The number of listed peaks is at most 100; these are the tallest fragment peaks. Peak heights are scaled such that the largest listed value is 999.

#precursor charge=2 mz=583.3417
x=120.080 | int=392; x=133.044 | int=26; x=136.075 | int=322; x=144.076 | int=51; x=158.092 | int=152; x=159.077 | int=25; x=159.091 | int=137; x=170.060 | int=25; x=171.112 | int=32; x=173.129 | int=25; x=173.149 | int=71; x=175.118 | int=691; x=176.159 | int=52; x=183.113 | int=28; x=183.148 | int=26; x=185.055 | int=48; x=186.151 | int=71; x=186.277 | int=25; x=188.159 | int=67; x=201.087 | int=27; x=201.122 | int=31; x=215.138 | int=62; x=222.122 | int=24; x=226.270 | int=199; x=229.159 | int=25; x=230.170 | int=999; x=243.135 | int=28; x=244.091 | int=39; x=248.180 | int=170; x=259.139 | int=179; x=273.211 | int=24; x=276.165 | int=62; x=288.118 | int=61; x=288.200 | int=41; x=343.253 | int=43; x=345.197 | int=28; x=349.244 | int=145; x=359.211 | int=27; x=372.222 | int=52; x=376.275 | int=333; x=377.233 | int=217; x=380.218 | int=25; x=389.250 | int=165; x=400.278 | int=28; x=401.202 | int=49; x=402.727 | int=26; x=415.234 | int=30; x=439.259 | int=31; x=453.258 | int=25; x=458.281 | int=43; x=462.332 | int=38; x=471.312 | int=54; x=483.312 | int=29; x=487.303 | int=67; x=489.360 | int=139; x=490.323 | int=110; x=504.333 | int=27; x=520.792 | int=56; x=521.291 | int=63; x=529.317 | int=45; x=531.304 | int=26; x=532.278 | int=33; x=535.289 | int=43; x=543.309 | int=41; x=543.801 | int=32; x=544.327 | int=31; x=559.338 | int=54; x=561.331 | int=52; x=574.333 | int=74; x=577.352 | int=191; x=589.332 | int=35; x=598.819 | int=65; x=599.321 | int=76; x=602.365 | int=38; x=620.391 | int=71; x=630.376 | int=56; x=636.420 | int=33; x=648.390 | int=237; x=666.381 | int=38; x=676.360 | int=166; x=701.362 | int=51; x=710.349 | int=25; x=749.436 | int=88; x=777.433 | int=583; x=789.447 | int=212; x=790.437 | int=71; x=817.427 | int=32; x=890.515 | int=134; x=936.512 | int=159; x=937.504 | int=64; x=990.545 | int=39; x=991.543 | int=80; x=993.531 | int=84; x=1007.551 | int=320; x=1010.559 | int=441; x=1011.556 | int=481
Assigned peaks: 120.080 -> imm F | 158.092 -> y1-NH3+ | 175.118 -> y1+ | 230.170 -> cleaved tag | 259.139 -> y2-NH3+ | 276.165 -> y2+ | 288.118 -> internal-SAE | 349.244 -> a1+ | 372.222 -> y3-NH3+ | 377.233 -> b1+ | 389.250 -> y3+ | 401.202 -> internal-LSAE | 462.332 -> a2+ | 490.323 -> b2+ | 559.338 -> b3-H2O+ | 574.333 -> p-H2O++ | 577.352 -> b3+ | 589.332 -> y5+ | 620.391 -> a4+ | 630.376 -> b4-H2O+ | 648.390 -> b4+ | 676.360 -> y6+ | 749.436 -> a5+ | 777.433 -> b5+ | 789.447 -> y7+ | 890.515 -> b6+
Peptide candidates:
* [TMT6plex]-FLSAELTR (0.99)
Elemental formula: C50[13C]4H89N12[15N]O15; Intensity explained: 50%; Taxon: Homo sapiens; Measured neutral mass: 1164.669 Da; Stretches of unproven order: none

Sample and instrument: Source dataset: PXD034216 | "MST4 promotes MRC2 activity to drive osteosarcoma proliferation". The sample comes from Homo sapiens. Sample conditions: strain: SaOS-2; material: osteosarcoma cells; tmt mix: MST4 overexpression and empty vector control, three replicates each. The protease here was trypsin. These are HCD spectra acquired on Orbitrap Fusion.